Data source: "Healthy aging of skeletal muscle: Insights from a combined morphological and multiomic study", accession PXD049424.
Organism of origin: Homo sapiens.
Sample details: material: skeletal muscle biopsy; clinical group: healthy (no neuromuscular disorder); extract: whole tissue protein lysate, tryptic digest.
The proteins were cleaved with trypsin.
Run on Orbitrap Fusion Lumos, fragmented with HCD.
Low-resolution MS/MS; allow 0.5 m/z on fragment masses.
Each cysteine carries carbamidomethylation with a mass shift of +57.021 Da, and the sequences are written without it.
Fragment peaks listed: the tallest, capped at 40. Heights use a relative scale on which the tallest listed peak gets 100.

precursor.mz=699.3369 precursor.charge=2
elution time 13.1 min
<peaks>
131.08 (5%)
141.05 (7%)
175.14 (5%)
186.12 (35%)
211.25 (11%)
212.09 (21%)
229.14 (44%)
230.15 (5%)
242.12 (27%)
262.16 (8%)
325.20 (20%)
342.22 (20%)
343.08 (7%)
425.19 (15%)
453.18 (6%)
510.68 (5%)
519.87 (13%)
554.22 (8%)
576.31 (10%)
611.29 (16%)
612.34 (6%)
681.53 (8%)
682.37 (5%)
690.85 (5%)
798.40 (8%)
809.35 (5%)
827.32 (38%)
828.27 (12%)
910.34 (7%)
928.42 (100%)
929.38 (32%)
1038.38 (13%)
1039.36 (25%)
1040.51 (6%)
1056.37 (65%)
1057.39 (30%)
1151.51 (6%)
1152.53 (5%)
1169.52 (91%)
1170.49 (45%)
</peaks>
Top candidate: AR[Deamidated]LQTESGEYSR, 90%
Formula: C57H92N18O23
Cleavages seen: 8 of 11
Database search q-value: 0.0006
Species: Homo sapiens
Neutral mass: 1396.659 Da
Fragment assignments:
<peaks>
131.08 (5%) = none
141.05 (7%) = none
175.14 (5%) = y(1)
186.12 (35%) = none
211.25 (11%) = b(2)-H2O
212.09 (21%) = b(2)-NH3
229.14 (44%) = b(2)
230.15 (5%) = none
242.12 (27%) = none
262.16 (8%) = y(2)
325.20 (20%) = b(3)-NH3
342.22 (20%) = b(3)
343.08 (7%) = none
425.19 (15%) = y(3)
453.18 (6%) = b(4)-NH3
510.68 (5%) = none
519.87 (13%) = y(9)-H2O 2+
554.22 (8%) = none
576.31 (10%) = y(10)-H2O 2+
611.29 (16%) = y(5)
612.34 (6%) = y(5) iso1
681.53 (8%) = none
682.37 (5%) = none
690.85 (5%) = none
798.40 (8%) = none
809.35 (5%) = y(7)-H2O
827.32 (38%) = y(7)
828.27 (12%) = y(7) iso1
910.34 (7%) = y(8)-H2O
928.42 (100%) = y(8)
929.38 (32%) = y(8) iso1
1038.38 (13%) = y(9)-H2O
1039.36 (25%) = y(9)-NH3
1040.51 (6%) = y(9)-NH3 iso1
1056.37 (65%) = y(9)
1057.39 (30%) = y(9) iso1
1151.51 (6%) = y(10)-H2O
1152.53 (5%) = none
1169.52 (91%) = y(10)
1170.49 (45%) = y(10) iso1
</peaks>